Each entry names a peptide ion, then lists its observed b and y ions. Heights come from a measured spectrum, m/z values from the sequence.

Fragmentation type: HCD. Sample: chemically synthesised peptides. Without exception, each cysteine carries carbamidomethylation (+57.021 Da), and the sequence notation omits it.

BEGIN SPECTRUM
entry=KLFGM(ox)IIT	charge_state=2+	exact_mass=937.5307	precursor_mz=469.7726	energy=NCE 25
120.066|270 <y1>
233.150|70 <y2>
242.186|20 <b2>
297.159|90 <b5²⁺>
353.701|50 <b6²⁺>
389.255|30 <b3>
410.243|30 <b7²⁺>
593.312|290 <b5>
706.396|1000 <b6>
819.480|330 <b7>
END SPECTRUM

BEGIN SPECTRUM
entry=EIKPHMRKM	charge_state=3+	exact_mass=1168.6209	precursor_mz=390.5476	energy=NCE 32
150.058|130 <y1>
278.153|90 <y2>
283.151|20 <y4²⁺>
351.681|720 <y5²⁺>
400.207|800 <y6²⁺>
434.254|320 <y3>
446.745|130 <b7²⁺>
464.254|240 <y7²⁺>
510.792|290 <b8²⁺>
520.796|20 <y8²⁺>
565.295|1000 <y4>
702.354|590 <y5>
799.407|460 <y6>
END SPECTRUM

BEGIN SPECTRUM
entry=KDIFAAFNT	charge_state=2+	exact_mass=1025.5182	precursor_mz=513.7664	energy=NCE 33
120.066|537 <y1>
234.108|337 <y2>
244.129|326 <b2>
357.213|284 <b3>
381.177|42 <y3>
504.282|211 <b4>
575.319|484 <b5>
646.356|1000 <b6>
793.424|505 <b7>
907.467|95 <b8>
END SPECTRUM

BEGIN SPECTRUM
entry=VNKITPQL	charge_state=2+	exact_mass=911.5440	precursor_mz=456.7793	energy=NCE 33
132.102|428 <y1>
214.119|190 <b2>
260.160|143 <y2>
327.203|167 <b6²⁺>
342.214|262 <b3>
357.213|1000 <y3>
391.232|167 <b7²⁺>
455.298|286 <b4>
458.261|262 <y4>
556.345|762 <b5>
571.345|119 <y5>
653.398|143 <b6>
699.440|238 <y6>
781.457|143 <b7>
813.483|428 <y7>
END SPECTRUM

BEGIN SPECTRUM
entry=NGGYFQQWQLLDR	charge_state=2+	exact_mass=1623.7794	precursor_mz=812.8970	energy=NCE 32
172.072|670 <b2>
175.119|530 <y1>
229.093|1000 <b3>
290.146|330 <y2>
392.156|230 <b4>
403.230|370 <y3>
516.314|430 <y4>
539.225|40 <b5>
617.322|20 <y9²⁺>
644.373|440 <y5>
830.452|780 <y6>
958.510|700 <y7>
1086.569|730 <y8>
1233.637|770 <y9>
1396.701|100 <y10>
1453.722|60 <y11>
END SPECTRUM

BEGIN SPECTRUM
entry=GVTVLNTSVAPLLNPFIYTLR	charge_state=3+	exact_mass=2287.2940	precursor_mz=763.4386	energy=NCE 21
157.097|97 <b2>
175.119|97 <y1>
258.145|161 <b3>
357.213|258 <b4>
455.263|677 <y7²⁺>
470.297|226 <b5>
512.285|387 <y8²⁺>
552.314|290 <y4>
665.398|258 <y5>
673.895|419 <y11²⁺>
685.388|129 <b7>
709.414|258 <y12²⁺>
802.464|97 <y14²⁺>
812.466|129 <y6>
852.988|97 <y15²⁺>
871.488|194 <b9>
909.519|1000 <y7>
910.009|161 <y16²⁺>
942.525|226 <b10>
966.551|129 <y17²⁺>
1016.086|65 <y18²⁺>
1023.562|452 <y8>
1066.609|97 <y19²⁺>
1136.646|65 <y9>
1152.662|161 <b12>
1265.746|65 <b13>
1346.783|161 <y11>
1379.789|129 <b14>
END SPECTRUM

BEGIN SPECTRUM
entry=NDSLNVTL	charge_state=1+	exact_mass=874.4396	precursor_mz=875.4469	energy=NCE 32
230.077|1000 <b2>
233.150|269 <y2>
317.109|615 <b3>
332.218|26 <y3>
430.193|397 <b4>
544.236|551 <b5>
643.305|628 <b6>
744.352|115 <b7>
END SPECTRUM